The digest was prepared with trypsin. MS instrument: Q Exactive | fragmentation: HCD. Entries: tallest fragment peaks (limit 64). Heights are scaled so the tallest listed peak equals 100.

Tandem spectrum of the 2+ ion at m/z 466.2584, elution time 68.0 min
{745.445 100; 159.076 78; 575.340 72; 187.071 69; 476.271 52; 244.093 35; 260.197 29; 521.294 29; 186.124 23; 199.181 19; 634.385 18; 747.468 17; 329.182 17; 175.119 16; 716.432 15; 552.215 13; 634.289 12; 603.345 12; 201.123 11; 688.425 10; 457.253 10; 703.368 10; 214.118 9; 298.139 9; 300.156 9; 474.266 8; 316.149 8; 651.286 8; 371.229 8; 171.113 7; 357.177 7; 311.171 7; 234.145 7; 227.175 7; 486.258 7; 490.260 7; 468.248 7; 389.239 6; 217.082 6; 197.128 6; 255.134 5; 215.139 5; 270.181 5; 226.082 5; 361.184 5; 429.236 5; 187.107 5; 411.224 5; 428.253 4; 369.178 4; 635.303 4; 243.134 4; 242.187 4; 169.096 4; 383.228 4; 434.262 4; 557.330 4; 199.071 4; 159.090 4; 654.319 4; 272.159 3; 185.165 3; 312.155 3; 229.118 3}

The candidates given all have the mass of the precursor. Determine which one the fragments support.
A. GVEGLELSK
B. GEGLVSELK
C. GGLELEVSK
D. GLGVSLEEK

Select B (GEGLVSELK).

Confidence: high
Fragment matches: 260.197 [y(2)]; 389.239 [y(3)]; 476.271 [y(4)]; 575.340 [y(5)]; 688.425 [y(6)]; 745.445 [y(7)]; 187.071 [b(2)]; 244.093 [b(3)]; 357.177 [b(4)]; 242.187 [y(2)-H2O]; 371.229 [y(3)-H2O]; 557.330 [y(5)-H2O]; 429.236 [y(8)-NH3++]; 226.082 [b(3)-H2O]; 159.076 [a(2)]; 329.182 [a(4)]; 457.253 [precursor-H2O++]; 169.096 [int(VS-H2O)]; 171.113 [int(GL)]; 187.107 [int(VS)]; 199.071 [int(SE-H2O)]; 215.139 [int(EL-CO)]; 217.082 [int(SE)]; 243.134 [int(EL)]; 270.181 [int(GLV)]; 298.139 [int(VSE-H2O)]; 300.156 [int(EGL)]; 316.149 [int(VSE)]